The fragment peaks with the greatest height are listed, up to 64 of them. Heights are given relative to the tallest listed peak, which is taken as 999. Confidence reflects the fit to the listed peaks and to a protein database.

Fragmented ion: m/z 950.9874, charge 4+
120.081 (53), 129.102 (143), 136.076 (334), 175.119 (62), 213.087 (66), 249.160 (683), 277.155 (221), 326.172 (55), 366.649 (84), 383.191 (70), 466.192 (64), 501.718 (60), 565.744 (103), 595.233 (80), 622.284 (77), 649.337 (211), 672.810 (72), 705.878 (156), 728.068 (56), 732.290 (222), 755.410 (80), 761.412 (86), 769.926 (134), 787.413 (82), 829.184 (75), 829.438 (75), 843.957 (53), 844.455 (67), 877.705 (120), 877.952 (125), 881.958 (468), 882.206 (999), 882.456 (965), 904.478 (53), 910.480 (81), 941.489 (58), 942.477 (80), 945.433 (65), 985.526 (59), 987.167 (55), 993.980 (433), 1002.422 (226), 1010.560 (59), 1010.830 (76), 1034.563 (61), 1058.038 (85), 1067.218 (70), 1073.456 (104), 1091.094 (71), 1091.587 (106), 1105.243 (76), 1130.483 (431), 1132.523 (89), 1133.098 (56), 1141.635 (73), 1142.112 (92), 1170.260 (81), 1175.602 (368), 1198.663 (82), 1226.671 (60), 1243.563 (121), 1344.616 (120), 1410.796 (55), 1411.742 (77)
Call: YLPDLGIAHHTIGNALKPGDLFLTLGAGNVHECGMR (confidence 90%)
Explained intensity: 71% | Protein match: Multifunctional fusion protein (murB, B2UPW2) | Location: 421-456 | Neutral mass: 3799.920 Da | Order not fixed by the main ion series: Y1-L2, P3-L5, G6-A15, P18-L23, G28-V30, C33-M35
Ion assignments: 120.081 = imm. F, 136.076 = imm. Y, 175.119 = y1+, 213.087 = int. PD, 249.160 = a2+, 277.155 = b2+, 326.172 = int. LPD, 366.649 = y6++, 383.191 = int. PDLG, 466.192 = y4+, 501.718 = y9++, 565.744 = y11++, 595.233 = y5+, 622.284 = y12++, 672.810 = y13++, 732.290 = y6+, 787.413 = b15++, 843.957 = b16++, 844.455 = b16++ isotope, 881.958 = y34++++, 882.206 = y34++++ isotope, 882.456 = y34++++ 2nd isotope, 993.980 = y19++, 1002.422 = y9+, 1058.038 = y20++, 1067.218 = y31+++, 1073.456 = y10+, 1130.483 = y11+, 1175.602 = y34+++, 1243.563 = y12+, 1344.616 = y13+

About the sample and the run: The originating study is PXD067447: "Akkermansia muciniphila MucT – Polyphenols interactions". The sample was taken from Akkermansia muciniphila ATCC BAA-835. Sample conditions: strain: MucT (ATCC BAA-835); material: cells; medium: basal medium; treatment: vehicle control; time: 21 h. The digesting enzyme was trypsin. The spectra come from Orbitrap Exploris 480, and fragmentation was by HCD.